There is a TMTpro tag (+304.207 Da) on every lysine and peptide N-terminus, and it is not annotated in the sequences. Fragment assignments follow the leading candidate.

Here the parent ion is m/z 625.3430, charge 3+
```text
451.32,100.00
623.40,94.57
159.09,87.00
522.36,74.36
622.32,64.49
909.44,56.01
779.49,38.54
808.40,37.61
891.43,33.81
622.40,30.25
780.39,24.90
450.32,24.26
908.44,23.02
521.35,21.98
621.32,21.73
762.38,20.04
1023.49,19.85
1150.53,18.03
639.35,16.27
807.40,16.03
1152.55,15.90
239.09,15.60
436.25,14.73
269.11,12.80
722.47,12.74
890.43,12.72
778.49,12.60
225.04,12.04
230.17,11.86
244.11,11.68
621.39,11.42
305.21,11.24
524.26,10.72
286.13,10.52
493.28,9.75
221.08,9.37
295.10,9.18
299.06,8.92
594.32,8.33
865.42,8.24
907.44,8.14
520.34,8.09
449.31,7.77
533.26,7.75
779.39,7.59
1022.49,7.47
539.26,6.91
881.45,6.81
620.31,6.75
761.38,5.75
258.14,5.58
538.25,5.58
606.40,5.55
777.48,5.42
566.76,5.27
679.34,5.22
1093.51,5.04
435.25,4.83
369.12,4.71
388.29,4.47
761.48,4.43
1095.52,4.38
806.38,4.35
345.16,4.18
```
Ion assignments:
m/z 451.32: y1
m/z 522.36: y2
m/z 623.40: y3
m/z 722.47: y4
m/z 779.49: y5
m/z 436.25: b1
m/z 493.28: b2
m/z 622.32: b3
m/z 808.40: b4
m/z 909.44: b5
m/z 1095.52: b6
m/z 1152.55: b7
m/z 761.48: y5-H2O
m/z 891.43: b5-H2O
m/z 594.32: a3
m/z 881.45: a5
m/z 244.11: int. WG
m/z 258.14: int. GVT
m/z 345.16: int. TWG
m/z 159.09: imm. W
m/z 305.21: cleaved tag
Assignment: MGEWTWGVTAK
Assignment confidence: 99%
PTMs: only the fixed ones | Elemental formula: C74[13C]14H134N16[15N]4O22S | Monoisotopic mass: 1873.0053 Da | Intensity explained: 58% | Cleavages seen: 10 of 10 | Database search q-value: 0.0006 | Source protein: Major outer membrane protein (Bd0427, Q6MQN4) | Location: 125-135 | Organism: Bdellovibrio bacteriovorus | Observed mass: 1873.007 Da | Residues the ladder does not order: none

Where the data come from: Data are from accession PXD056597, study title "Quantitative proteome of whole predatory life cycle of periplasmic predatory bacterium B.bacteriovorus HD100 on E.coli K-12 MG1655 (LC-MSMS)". Taxonomy: Bdellovibrio bacteriovorus HD100. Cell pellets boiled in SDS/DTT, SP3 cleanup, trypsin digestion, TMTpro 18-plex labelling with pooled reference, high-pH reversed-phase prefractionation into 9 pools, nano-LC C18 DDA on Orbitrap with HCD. The proteins had been digested by trypsin. The instrument used was Orbitrap Fusion Lumos.